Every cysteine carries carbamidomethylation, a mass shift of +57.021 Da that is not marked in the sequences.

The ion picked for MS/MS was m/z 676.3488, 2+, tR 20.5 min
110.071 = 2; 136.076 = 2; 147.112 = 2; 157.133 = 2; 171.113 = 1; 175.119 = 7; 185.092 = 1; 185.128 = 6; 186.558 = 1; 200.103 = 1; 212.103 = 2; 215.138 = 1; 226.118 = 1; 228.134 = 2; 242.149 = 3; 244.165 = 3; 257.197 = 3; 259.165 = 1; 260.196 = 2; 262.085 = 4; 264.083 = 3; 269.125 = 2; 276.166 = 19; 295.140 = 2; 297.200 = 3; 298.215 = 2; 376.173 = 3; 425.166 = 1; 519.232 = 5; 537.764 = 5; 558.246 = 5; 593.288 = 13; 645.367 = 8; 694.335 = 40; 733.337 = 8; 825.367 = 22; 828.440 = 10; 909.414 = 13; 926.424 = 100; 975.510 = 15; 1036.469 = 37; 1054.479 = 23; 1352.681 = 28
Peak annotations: 175.119 is y1, 276.166 is y2, 593.288 is y5, 694.335 is y6, 926.424 is y8, 1054.479 is y9, 185.128 is b2, 298.215 is b3, 1036.469 is y9-H2O, 519.232 is y9-NH3²⁺, 157.133 is a2, 242.149 is int(LQ)
Rank 1: IALQTMTTTDTR
Confidence: confident
Close rivals: -
Modifications: none | Calculated monoisotopic mass: 1350.6813 Da | Error: +1.3 ppm | Explained intensity: 62% | Backbone bonds with an ion: 7 of 11 | Order taken from the database: I1-A2, T5-M6, T8-D10

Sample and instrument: The sample originates from Chlamydomonas reinhardtii. Conditions of this sample: material: cells, membrane-enriched pellet; treatment: control (UV-B blocked); time: 16 h; medium: High Salt Medium. The digesting enzyme was trypsin. Spectra were acquired on Q Exactive HF.